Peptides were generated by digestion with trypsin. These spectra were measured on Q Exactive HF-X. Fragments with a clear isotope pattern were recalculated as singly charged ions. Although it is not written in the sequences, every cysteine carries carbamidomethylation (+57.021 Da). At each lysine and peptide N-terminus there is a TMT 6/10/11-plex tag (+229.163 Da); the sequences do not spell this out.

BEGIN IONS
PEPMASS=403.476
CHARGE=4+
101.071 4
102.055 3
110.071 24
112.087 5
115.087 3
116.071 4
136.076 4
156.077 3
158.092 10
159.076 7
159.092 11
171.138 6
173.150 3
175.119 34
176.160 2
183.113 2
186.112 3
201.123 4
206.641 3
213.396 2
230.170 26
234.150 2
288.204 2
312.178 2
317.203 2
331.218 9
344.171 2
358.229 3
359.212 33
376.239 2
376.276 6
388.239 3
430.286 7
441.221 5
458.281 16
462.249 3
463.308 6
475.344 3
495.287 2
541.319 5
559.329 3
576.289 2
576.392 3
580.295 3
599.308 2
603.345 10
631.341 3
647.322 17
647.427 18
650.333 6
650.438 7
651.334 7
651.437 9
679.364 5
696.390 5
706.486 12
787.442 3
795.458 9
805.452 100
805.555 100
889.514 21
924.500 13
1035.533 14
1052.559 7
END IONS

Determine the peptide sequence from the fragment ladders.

A precursor at m/z 403.476 with charge 4+ means a neutral mass of 1609.875 Da.

The y ladder begins at 19.018 (water plus a proton) and is read from the C-terminus:
y1 175.119: +156.101 = R
y3 441.221: +266.102 = perhaps E + H (order unknown)
y5 696.390: +255.169 = perhaps R + V (order unknown)
y6 795.458: +99.068 = V
y7 924.500: +129.042 = E
y8 1052.559: +128.059 = Q
Subtract the last y ion from the whole peptide (MH+): 558.32 = a gap (residues unknown)

b series (read from the N-terminus; start 1.007, a proton):
b1 359.212: +358.205 = E with the terminal +229.16
b2 458.281: +99.069 = V
b3 559.329: +101.048 = T

That gives EVTQEV<255.169><266.102>R; these steps do not settle the rest.

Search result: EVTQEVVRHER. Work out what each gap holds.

The gap of 255.169 is VR, calculated 255.170.
The gap of 266.102 is HE, calculated 266.102.
Peptide mass: 1609.874 Da (calculated).

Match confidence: 99%
Fragment ions: 101.071 Q immonium, 102.055 E immonium, 110.071 H immonium, 112.087 R-NH3 immonium, 158.092 y1-NH3+, 175.119 y1+, 230.170 tag ion, 331.218 a1+, 359.212 b1+, 430.286 a2+, 441.221 y3+, 458.281 b2+, 541.319 b3-H2O+, 559.329 b3+, 580.295 y4-NH3+, 679.364 y5-NH3+, 696.390 y5+, 795.458 y6+, 924.500 y7+, 1035.533 y8-NH3+, 1052.559 y8+